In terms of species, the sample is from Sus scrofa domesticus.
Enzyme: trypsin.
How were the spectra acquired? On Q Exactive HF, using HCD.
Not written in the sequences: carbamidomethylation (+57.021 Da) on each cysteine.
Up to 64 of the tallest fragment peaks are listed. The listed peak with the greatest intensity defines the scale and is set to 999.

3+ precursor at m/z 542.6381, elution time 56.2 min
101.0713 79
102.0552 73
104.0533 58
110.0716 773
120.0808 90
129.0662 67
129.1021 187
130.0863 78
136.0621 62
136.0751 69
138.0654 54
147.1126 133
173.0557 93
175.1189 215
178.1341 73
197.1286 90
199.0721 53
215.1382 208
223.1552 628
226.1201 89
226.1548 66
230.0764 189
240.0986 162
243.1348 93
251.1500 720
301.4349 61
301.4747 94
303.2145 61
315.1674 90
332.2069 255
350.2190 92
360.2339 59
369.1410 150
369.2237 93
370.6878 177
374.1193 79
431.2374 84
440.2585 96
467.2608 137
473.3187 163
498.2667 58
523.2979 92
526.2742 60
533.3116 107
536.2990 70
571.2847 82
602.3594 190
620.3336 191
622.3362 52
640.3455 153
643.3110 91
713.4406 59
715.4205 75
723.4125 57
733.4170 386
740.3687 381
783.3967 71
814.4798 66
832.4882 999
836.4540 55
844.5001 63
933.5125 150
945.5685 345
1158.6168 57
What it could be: {"LEPKPQPPVAEAPPR": 0.90}
Modified residues: none
Molecular formula: C74H120N20O21
Calculated mass: 1624.8937 Da
Precursor mass error: -0.7 ppm
Explained intensity: 17%
Cleavages seen: 8 of 14
Peak labels: {"immonium Q": 101.0713, "immonium E": 102.0552, "y1": 175.1189, "a2": 215.1382, "b2": 243.1348, "y3": 369.2237, "y4": 440.2585, "y9^2+": 467.2608, "b12-H2O^2+": 620.3336, "y6-H2O": 622.3362, "y6": 640.3455, "y8": 836.4540, "y9": 933.5125, "y11": 1158.6168}